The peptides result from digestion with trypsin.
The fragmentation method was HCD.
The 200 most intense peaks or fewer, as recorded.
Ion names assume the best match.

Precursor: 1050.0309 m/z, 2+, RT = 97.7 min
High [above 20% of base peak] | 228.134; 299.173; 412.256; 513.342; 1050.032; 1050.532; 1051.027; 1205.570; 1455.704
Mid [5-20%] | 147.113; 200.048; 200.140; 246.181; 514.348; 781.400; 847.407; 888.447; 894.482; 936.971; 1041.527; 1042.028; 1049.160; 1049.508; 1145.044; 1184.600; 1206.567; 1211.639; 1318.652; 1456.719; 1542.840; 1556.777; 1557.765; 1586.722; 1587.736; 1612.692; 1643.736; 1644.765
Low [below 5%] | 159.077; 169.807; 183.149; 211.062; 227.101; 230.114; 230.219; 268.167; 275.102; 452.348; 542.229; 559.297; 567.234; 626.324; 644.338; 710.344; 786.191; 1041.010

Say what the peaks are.
147.113: y1
200.140: a2
228.134: b2
246.181: y2
268.167: int. GPI
299.173: b3
412.256: b4
513.342: y5
514.348: y5 isotope
626.324: b6-H2O
644.338: b6
781.400: b7
888.447: y8
894.482: b8
1041.010: p-H2O 2+
1041.527: p-NH3 2+
1042.028: p-NH3 2+ isotope
1050.032: p 2+
1050.532: p 2+ isotope
1051.027: p 2+ 2nd isotope
1205.570: y11
1206.567: y11 isotope
1318.652: y12
1455.704: y13
1456.719: y13 isotope
1556.777: y14
1586.722: b14
1587.736: b14 isotope
1643.736: b15

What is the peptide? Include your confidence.
- NLALMTHITTDMEDGPIVK: 0.99

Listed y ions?
y1, y2, y5, y8, y11, y12, y13 and y14.

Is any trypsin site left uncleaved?
Zero missed sites.

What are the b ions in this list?
b2, b3, b4, b6, b7, b8, b14 and b15.